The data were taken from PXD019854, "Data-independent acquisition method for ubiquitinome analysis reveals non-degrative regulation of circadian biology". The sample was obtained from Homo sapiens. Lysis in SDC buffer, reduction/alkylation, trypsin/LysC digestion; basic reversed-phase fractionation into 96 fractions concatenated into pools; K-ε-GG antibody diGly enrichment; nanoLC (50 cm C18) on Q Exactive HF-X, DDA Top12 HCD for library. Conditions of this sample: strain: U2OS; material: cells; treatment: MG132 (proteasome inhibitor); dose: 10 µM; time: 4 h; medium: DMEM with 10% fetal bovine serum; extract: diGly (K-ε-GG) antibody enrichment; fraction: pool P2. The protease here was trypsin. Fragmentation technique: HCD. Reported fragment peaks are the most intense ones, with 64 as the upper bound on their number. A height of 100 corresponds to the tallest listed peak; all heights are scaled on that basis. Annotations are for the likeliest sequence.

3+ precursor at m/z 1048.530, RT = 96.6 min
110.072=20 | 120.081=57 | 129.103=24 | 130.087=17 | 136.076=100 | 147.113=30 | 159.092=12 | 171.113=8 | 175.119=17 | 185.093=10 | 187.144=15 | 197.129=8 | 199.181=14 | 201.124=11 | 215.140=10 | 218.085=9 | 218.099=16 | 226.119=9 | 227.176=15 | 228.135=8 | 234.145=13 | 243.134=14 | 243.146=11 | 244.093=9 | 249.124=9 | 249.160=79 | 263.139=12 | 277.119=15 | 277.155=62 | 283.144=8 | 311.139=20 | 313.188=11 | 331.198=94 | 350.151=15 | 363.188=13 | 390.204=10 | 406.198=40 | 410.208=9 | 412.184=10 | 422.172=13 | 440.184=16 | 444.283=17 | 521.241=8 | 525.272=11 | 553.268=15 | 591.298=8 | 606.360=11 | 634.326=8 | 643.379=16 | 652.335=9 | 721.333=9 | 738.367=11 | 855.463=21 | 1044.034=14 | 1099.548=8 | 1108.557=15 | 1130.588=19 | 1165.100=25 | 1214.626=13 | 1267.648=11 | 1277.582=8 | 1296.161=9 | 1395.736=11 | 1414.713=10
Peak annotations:
- immonium H, 110.072
- immonium F, 120.081
- y1-H2O, 129.103
- y1-NH3, 130.087
- immonium Y, 136.076
- y1, 147.113
- internal PS, 185.093
- internal LT-CO, 187.144
- internal LT-H2O, 197.129
- internal LT, 215.140
- y2, 234.145
- internal LE, 243.134
- internal EF-CO, 249.124
- a2, 249.160
- internal YV, 263.139
- internal EF, 277.119
- b2, 277.155
- internal FY-CO, 283.144
- internal FY, 311.139
- y3-H2O, 313.188
- y3, 331.198
- internal LEF, 390.204
- b3, 406.198
- internal FYV, 410.208
- internal PDAQ, 412.184
- internal EFY-H2O, 422.172
- internal EFY, 440.184
- y4, 444.283
- a4, 525.272
- b4, 553.268
- y12^2, 634.326
- y6, 643.379
- y8, 855.463
- y18^2, 1044.034
- y19-H2O^2, 1099.548
- y19^2, 1108.557
- y11, 1130.588
- y20^2, 1165.100
- y21^2, 1214.626
- y12, 1267.648
- y22^2, 1296.161
- y13, 1414.713
Candidate: YLEFYVLESK[GG]LTEFHGAFPDAQLPSK
Estimated probability: 99%
Modified residues: a diglycine remnant of ubiquitin on K10; Calculated mass: 3142.5652 Da; Share of listed intensity explained: 80%; Bonds covered: 16 of 25; Order not fixed by the main ion series: Y1-L2, S9-E13, G16-F18, P19-D20, A21-Q22